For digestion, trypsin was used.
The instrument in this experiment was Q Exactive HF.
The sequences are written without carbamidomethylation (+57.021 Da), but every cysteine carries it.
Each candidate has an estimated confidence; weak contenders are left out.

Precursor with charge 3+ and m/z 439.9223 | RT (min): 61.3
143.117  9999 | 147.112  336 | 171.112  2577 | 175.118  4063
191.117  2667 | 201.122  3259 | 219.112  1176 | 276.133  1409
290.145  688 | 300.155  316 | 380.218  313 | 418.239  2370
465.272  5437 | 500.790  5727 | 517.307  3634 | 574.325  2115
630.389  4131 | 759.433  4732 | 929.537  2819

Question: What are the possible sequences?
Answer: GLFAGLELVKDR, 99%

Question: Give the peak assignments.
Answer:
  175.12 y1+ +R
  290.15 y2+ +D
  418.24 y3+ +K
  517.31 y4+ +V
  630.39 y5+ +L
  759.43 y6+ +E
  380.22 y6++
  929.54 y8+ +GL
  465.27 y8++
  500.79 y9++ +A
  574.33 y10++ +F
  171.11 b2+ +GL
  143.12 a2+
  191.12 internal FA-CO
  219.11 internal FA
  276.13 internal FAG
  300.16 internal GLE

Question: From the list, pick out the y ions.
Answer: y1, y2, y3, y4, y5, y6, y8, y9 and y10.

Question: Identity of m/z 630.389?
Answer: Ion y5+ is the peak at m/z 630.389: the last 5 residues (LVKDR), charge 1+.